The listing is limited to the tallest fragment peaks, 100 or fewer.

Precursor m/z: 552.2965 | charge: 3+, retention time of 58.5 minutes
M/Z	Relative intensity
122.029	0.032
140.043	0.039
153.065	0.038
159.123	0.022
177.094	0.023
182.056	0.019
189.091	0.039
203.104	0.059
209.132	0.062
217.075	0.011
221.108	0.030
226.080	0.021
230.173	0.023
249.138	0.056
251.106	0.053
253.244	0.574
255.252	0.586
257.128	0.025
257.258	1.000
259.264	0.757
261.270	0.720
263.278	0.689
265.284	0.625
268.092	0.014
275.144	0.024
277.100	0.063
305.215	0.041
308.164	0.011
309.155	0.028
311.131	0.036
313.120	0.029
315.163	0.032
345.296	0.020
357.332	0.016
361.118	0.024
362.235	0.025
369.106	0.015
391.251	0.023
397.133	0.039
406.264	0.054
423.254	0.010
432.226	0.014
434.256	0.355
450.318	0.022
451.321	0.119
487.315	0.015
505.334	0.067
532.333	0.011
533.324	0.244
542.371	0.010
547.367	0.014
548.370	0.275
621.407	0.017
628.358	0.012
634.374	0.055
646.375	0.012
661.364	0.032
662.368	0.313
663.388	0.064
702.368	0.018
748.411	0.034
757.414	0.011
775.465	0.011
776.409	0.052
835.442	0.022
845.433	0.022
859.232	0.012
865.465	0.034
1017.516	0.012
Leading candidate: (tmtpro)-EVENSEDPK(tmtpro)
Confidence: very high
Elemental formula: C58[13C]14H117N13[15N]4O26
Explained intensity: 22%
Bonds covered: 7 of 8
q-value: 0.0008
Precursor neutral mass: 1653.868 Da
Order not shown by the fragments: S5-E6
Interpreted peaks: 305.215 whole tag, 406.264 a1, 434.256 b1, 451.321 y1, 505.334 a2, 533.324 b2, 548.370 y2, 634.374 a3, 646.375 y3-NH3, 662.368 b3, 663.388 y3, 748.411 a4, 776.409 b4, 845.433 b5-H2O

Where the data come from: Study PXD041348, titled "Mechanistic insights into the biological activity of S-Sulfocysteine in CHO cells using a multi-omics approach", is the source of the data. The sample originates from Cricetulus griseus. Digestion enzyme: trypsin. Spectra were acquired on timsTOF Pro.